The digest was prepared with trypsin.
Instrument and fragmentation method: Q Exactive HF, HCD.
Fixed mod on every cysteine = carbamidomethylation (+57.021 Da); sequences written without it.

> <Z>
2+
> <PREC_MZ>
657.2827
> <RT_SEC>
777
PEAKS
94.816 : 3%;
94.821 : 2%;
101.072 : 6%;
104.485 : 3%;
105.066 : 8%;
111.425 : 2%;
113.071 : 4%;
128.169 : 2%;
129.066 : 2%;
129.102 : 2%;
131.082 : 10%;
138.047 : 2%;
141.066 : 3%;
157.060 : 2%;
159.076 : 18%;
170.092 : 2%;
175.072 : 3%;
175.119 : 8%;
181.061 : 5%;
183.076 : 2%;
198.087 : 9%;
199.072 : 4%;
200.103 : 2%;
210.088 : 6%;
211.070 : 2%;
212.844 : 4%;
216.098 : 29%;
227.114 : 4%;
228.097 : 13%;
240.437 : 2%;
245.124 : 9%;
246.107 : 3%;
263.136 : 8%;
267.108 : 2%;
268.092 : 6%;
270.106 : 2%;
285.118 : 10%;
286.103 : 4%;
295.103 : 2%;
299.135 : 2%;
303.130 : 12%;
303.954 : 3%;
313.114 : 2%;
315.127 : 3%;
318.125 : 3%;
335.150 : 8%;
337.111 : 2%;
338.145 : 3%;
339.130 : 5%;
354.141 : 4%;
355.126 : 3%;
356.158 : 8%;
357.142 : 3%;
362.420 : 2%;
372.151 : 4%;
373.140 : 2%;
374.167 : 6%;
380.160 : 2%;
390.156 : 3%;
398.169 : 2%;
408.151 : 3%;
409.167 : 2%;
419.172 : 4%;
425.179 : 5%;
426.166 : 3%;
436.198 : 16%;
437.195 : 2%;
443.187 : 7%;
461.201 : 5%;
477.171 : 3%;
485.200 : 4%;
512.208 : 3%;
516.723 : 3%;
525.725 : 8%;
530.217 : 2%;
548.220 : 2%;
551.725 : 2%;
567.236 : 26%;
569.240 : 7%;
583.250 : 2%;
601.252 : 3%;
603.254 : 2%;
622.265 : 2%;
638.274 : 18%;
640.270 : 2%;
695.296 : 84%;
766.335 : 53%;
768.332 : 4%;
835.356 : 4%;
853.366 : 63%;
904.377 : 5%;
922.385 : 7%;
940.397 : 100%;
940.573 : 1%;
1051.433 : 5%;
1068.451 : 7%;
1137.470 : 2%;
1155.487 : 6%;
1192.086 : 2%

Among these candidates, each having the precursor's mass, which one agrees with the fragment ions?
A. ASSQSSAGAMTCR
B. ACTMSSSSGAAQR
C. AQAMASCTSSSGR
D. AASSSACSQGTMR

The answer is A. Compare the matched b and y ions: 15 for A, 1 for B, 2 for C and 1 for D.

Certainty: 0.99
Peak assignments:
* 101.072 = immonium Q
* 129.066 = AG internal
* 131.082 = a2+
* 141.066 = b2-H2O+
* 157.060 = SS-H2O internal
* 159.076 = b2+
* 175.072 = SS internal
* 175.119 = y1+
* 198.087 = SQ-H2O internal
* 200.103 = AGA internal
* 216.098 = SQ internal
* 228.097 = b3-H2O+
* 246.107 = b3+
* 285.118 = SSQ-H2O internal
* 303.130 = SSQ internal
* 318.125 = y2-NH3+
* 335.150 = y2+
* 356.158 = b4-H2O+
* 357.142 = b4-NH3+
* 374.167 = b4+
* 419.172 = y3-NH3+
* 436.198 = y3+
* 443.187 = b5-H2O+
* 461.201 = b5+
* 525.725 = y10-H2O++
* 530.217 = b6-H2O+
* 567.236 = y4+
* 569.240 = y11-H2O++
* 601.252 = b7-H2O+
* 638.274 = y5+
* 695.296 = y6+
* 766.335 = y7+
* 835.356 = y8-H2O+
* 853.366 = y8+
* 922.385 = y9-H2O+
* 940.397 = y9+
* 1051.433 = y10-NH3+
* 1068.451 = y10+
* 1137.470 = y11-H2O+
* 1155.487 = y11+